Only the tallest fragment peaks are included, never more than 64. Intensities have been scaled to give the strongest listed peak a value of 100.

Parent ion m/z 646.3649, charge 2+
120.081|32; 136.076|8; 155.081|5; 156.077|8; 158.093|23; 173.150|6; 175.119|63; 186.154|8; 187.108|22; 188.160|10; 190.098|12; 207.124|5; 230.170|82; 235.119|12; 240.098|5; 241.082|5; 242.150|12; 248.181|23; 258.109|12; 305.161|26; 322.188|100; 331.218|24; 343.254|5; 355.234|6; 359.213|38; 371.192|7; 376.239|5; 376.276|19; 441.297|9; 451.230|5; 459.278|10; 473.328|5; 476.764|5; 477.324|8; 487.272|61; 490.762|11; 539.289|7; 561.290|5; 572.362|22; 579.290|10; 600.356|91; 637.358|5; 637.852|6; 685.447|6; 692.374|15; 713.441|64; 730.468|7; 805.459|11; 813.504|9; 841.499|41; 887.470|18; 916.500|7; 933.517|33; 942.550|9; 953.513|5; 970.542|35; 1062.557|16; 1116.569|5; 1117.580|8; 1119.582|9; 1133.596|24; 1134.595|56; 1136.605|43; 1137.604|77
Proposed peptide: (+229.16)-EQLLQEFR, probability 99%
Intensity explained: 65%
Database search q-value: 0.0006
From protein: Myomegalin (PDE4DIP, Q5VU43)
Residues: 447-454
Order taken from the database: none
Fragment annotation:
120.081|32 = immonium F; 136.076|8 = ?; 155.081|5 = ?; 156.077|8 = ?; 158.093|23 = y(1)-NH3; 173.150|6 = ?; 175.119|63 = y(1); 186.154|8 = ?; 187.108|22 = ?; 188.160|10 = ?; 190.098|12 = ?; 207.124|5 = ?; 230.170|82 = cleaved tag; 235.119|12 = ?; 240.098|5 = int(QE-H2O); 241.082|5 = ?; 242.150|12 = int(QL); 248.181|23 = ?; 258.109|12 = int(QE); 305.161|26 = y(2)-NH3; 322.188|100 = y(2); 331.218|24 = a(1); 343.254|5 = ?; 355.234|6 = int(QLL); 359.213|38 = b(1); 371.192|7 = int(LQE); 376.239|5 = ?; 376.276|19 = ?; 441.297|9 = ?; 451.230|5 = y(3); 459.278|10 = a(2); 473.328|5 = ?; 476.764|5 = ?; 477.324|8 = ?; 487.272|61 = b(2); 490.762|11 = ?; 539.289|7 = ?; 561.290|5 = ?; 572.362|22 = a(3); 579.290|10 = y(4); 600.356|91 = b(3); 637.358|5 = precursor-H2O++; 637.852|6 = precursor-NH3++; 685.447|6 = a(4); 692.374|15 = y(5); 713.441|64 = b(4); 730.468|7 = ?; 805.459|11 = y(6); 813.504|9 = a(5); 841.499|41 = b(5); 887.470|18 = ?; 916.500|7 = ?; 933.517|33 = y(7); 942.550|9 = a(6); 953.513|5 = b(6)-NH3; 970.542|35 = b(6); 1062.557|16 = ?; 1116.569|5 = ?; 1117.580|8 = ?; 1119.582|9 = ?; 1133.596|24 = ?; 1134.595|56 = ?; 1136.605|43 = ?; 1137.604|77 = ?

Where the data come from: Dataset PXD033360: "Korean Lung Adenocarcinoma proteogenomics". The sample was obtained from Homo sapiens. Experimental condition: material: lung tissue; clinical group: never-smoker lung adenocarcinoma without EGFR or ALK alteration; extract: tryptic peptides, high-pH reversed-phase fraction, global proteome; fraction: 10. Peptides were generated by digestion with trypsin. Spectra from Q Exactive, fragmentation method HCD.